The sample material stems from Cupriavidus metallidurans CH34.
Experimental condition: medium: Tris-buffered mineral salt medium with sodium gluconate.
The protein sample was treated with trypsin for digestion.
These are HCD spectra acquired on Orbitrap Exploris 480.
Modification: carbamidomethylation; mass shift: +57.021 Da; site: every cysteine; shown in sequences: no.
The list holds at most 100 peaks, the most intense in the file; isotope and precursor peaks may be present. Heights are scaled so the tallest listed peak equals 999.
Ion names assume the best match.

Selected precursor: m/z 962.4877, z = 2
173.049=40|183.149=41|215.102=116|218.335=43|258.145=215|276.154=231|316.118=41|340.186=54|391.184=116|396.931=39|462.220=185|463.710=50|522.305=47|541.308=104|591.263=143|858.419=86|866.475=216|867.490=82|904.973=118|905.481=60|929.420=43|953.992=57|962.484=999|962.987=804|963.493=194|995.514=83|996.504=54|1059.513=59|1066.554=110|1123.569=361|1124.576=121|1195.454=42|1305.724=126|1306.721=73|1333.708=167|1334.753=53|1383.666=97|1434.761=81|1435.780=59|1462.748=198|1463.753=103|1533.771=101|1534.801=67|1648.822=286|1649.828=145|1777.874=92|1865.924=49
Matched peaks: 276.154 = y2 +EK, 391.184 = y3 +D, 462.220 = y4 +A, 591.263 = y5 +E, 858.419 = y8 +GPI, 1383.666 = y13, 904.973 = y17²⁺, 215.102 = b2 +DV, 541.308 = b5 +LGR, 866.475 = b8 +PID, 995.514 = b9 +E, 1066.554 = b10 +A, 1123.569 = b11 +G, 1333.708 = b13 +PI, 1462.748 = b14 +E, 1533.771 = b15 +A, 1648.822 = b16 +D, 1777.874 = b17 +E, 258.145 = y2-H2O, 1434.761 = a14, 962.484 = precursor²⁺, 340.186 = int(PIE), 905.481 = y17²⁺ M+1, 962.987 = precursor²⁺ M+1, 963.493 = precursor²⁺ M+2, 1124.576 = b11 M+1, 1463.753 = b14 M+1, 1649.828 = b16 M+1
Matches:
1. DVLGRPIDEAGPIEADEK, 0.99
PTMs: none
Elemental formula: C82H134N22O31
Mass error: +1.2 ppm
Matched intensity: 84%
Cleavages seen: 12 of 17
Organism: Cupriavidus metallidurans
Specificity: one end was not made by the enzyme
Order not fixed by the main ion series: L3-R5, P6-D8, P12-I13